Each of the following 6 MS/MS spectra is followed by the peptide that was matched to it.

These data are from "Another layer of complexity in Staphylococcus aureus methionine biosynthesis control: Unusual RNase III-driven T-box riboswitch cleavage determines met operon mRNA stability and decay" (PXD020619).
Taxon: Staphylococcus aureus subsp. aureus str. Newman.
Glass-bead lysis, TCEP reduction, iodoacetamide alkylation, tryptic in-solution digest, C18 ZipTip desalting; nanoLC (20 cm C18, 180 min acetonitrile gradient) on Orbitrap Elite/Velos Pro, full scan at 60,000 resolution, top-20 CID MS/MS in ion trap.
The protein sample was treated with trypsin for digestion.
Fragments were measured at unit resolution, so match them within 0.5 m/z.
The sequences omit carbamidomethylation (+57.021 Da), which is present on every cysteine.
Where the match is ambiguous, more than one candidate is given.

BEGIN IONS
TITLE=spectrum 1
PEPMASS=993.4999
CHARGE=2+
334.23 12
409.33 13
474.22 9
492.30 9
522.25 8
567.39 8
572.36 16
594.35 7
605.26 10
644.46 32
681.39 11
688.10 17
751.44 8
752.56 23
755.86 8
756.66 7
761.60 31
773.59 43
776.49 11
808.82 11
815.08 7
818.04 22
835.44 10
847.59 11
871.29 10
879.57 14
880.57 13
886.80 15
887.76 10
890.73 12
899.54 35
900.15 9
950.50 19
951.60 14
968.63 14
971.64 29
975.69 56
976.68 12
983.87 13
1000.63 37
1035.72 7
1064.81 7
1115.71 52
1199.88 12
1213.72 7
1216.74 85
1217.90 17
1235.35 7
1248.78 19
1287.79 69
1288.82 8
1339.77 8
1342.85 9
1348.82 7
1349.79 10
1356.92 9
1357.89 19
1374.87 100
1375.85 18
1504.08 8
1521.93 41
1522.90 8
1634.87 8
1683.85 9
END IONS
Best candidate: TSYLFSATDNIENNIKR, 0.99
Formula: C86H136N24O30
Protein match: Peptidase M16 family protein (NWMN_1188, A0A0H3K8A8)
Order not shown by the fragments: T1-S2, N13-I15, K16-R17
Labelled peaks: 334.23: b3-H2O; 594.35: b5-H2O; 644.46: y5; 681.39: b6-H2O; 688.10: y12²⁺; 752.56: b7-H2O or y13-H2O²⁺; 761.60: y13²⁺; 773.59: y6; 818.04: y14²⁺; 886.80: y7; 887.76: y7+i; 890.73: y15-H2O²⁺; 899.54: y15²⁺; 968.63: b9-H2O; 1000.63: y8; 1115.71: y9; 1213.72: b11; 1216.74: y10; 1217.90: y10+i; 1287.79: y11; 1288.82: y11+i; 1342.85: b12; 1374.87: y12; 1375.85: y12+i; 1521.93: y13; 1522.90: y13+i; 1634.87: y14; 1683.85: b15

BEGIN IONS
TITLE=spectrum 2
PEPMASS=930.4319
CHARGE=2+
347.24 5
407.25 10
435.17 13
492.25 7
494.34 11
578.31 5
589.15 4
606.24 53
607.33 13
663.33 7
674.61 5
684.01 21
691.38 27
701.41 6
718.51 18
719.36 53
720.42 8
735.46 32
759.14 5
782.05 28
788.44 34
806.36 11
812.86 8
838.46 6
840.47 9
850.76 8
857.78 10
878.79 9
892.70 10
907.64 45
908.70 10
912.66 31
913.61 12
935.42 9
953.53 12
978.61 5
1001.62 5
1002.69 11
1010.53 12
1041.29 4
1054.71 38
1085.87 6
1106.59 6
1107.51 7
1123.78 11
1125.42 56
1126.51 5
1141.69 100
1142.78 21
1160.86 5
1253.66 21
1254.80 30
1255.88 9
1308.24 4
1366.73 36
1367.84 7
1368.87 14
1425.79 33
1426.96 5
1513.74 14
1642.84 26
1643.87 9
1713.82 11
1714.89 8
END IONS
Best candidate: [Gln->pyro-Glu]-QGEHGNISFGDQLFEAK, 0.99
Formula: C82H118N22O28
Protein match: PTS system glucose-specific EIICBA component (ptsG, A6QDH3)
Order not shown by the fragments: Q1-E3
Labelled peaks: 347.24: y3; 407.25: a4; 435.17: b4; 492.25: b5; 494.34: y4; 578.31: a6; 589.15: b6-NH3; 606.24: b6; 684.01: b13²⁺; 691.38: a7; 701.41: b7-H2O; 718.51: y6-NH3; 719.36: b7; 720.42: b7+i; 735.46: y6; 782.05: y14²⁺; 788.44: b8-H2O; 806.36: b8; 850.76: y7; 857.78: b16²⁺; 907.64: y8; 908.70: y8+i; 935.42: b9-H2O; 953.53: b9; 1010.53: b10; 1054.71: y9; 1107.51: b11-H2O; 1123.78: y10-H2O; 1125.42: b11; 1126.51: b11+i; 1141.69: y10; 1142.78: y10+i; 1253.66: b12; 1254.80: y11; 1255.88: y11+i; 1366.73: b13; 1367.84: b13+i; 1368.87: y12; 1425.79: y13; 1426.96: y13+i; 1513.74: b14; 1642.84: b15; 1643.87: b15+i; 1713.82: b16; 1714.89: b16+i

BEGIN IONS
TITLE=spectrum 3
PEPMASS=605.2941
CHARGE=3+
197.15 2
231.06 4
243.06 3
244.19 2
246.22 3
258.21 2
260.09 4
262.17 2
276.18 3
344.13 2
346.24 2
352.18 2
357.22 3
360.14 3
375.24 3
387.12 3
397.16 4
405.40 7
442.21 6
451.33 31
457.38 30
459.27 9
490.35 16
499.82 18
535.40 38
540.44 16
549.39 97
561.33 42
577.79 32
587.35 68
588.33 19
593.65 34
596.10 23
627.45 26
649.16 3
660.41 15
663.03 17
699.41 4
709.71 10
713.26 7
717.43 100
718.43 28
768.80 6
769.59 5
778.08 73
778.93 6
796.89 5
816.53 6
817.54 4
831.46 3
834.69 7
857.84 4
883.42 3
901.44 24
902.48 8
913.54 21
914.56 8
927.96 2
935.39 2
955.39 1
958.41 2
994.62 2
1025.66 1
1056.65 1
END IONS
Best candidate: VCHKDTCPVGVATQNK, 0.99
Formula: C74H124N24O25S2
Protein match: Glutamate synthase, large subunit (gltB, A0A0H3KEH4)
Order not shown by the fragments: K4-C7, T13-K16
Labelled peaks: 260.09: b2; 397.16: b3; 451.33: b7²⁺; 457.38: y9²⁺; 490.35: y4; 499.82: b8²⁺; 540.44: b9-H2O²⁺; 549.39: b9²⁺; 561.33: y5; 577.79: b10²⁺; 627.45: b11²⁺; 660.41: y6; 663.03: b12²⁺; 699.41: y7-H2O; 709.71: y13²⁺; 717.43: y7; 718.43: y7+i; 778.08: y14²⁺; 816.53: y8; 857.84: y15²⁺; 883.42: b7-H2O; 901.44: b7; 902.48: b7+i; 913.54: y9; 914.56: y9+i

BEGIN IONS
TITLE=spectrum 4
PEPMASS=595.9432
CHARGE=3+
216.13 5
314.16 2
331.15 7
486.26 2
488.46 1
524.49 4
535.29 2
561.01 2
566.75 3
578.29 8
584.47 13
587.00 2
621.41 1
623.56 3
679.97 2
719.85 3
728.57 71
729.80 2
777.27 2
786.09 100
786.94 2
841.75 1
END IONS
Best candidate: SQDPINGVSHSEWSSR, 0.90
Formula: C74H112N24O28
Protein match: Haloacid dehalogenase-like hydrolase (NWMN_2054, A0A0H3K9Q4)
Order not shown by the fragments: S1-Q2, N6-E12, W13-R16
Labelled peaks: 216.13: b2; 535.29: y4; 623.56: y11²⁺; 679.97: y12²⁺; 728.57: y13²⁺; 786.09: y14²⁺

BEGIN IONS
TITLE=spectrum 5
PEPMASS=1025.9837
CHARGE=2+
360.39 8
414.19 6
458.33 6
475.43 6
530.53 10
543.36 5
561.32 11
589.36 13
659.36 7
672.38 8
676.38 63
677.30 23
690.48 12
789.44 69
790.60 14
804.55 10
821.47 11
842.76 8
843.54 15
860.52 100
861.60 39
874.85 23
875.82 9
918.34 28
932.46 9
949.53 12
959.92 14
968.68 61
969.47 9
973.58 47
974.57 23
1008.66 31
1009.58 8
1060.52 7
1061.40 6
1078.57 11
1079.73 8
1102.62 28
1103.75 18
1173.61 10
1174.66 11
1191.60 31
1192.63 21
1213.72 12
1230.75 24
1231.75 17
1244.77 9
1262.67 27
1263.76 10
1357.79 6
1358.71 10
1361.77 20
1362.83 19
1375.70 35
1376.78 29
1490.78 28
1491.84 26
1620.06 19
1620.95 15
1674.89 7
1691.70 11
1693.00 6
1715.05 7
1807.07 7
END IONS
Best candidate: DTSKEEMQEIALSNDNVK, 0.99
Formula: C83H139N23O35S
Protein match: Leucine--tRNA ligase (leuS, A6QHU1)
Order not shown by the fragments: S3-E5, N16-K18
Labelled peaks: 360.39: y3; 414.19: b4-H2O; 458.33: y4-NH3; 475.43: y4; 543.36: b5-H2O; 561.32: b5; 589.36: y5; 659.36: y6-NH3; 672.38: b6-H2O; 676.38: y6; 677.30: y6+i; 690.48: b6; 789.44: y7; 790.60: y7+i; 821.47: b7; 843.54: y8-NH3; 860.52: y8; 861.60: y8+i; 918.34: y16²⁺; 932.46: b8-NH3; 949.53: b8; 968.68: y17²⁺; 973.58: y9; 974.57: y9+i; 1060.52: b9-H2O; 1078.57: b9; 1079.73: b9+i; 1102.62: y10; 1103.75: y10+i; 1173.61: b10-H2O; 1191.60: b10; 1192.63: b10+i; 1213.72: y11-NH3; 1230.75: y11; 1231.75: y11+i; 1262.67: b11; 1263.76: b11+i; 1357.79: b12-H2O; 1358.71: b12-NH3; 1361.77: y12; 1362.83: y12+i; 1375.70: b12; 1376.78: b12+i; 1490.78: y13; 1491.84: y13+i; 1674.89: b15-NH3; 1691.70: b15

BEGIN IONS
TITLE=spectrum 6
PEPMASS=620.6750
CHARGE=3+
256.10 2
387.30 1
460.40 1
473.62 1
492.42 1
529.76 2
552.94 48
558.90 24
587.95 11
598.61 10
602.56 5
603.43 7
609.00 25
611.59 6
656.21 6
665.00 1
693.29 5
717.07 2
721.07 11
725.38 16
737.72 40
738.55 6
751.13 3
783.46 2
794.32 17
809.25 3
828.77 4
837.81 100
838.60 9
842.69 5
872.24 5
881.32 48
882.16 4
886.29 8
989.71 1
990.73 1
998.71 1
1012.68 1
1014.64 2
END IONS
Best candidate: VSSIYDHLVKEESLIK, 0.99
Formula: C84H138N20O27
Protein match: 6-phosphogluconate dehydrogenase, decarboxylating (NWMN_2201, A0A0H3KID5)
Order not shown by the fragments: H7-K16
Labelled peaks: 256.10: b3-H2O; 558.90: y14³⁺; 587.95: y15³⁺; 598.61: y10²⁺; 656.21: y11²⁺; 737.72: y12²⁺; 794.32: y13²⁺; 837.81: y14²⁺; 881.32: y15²⁺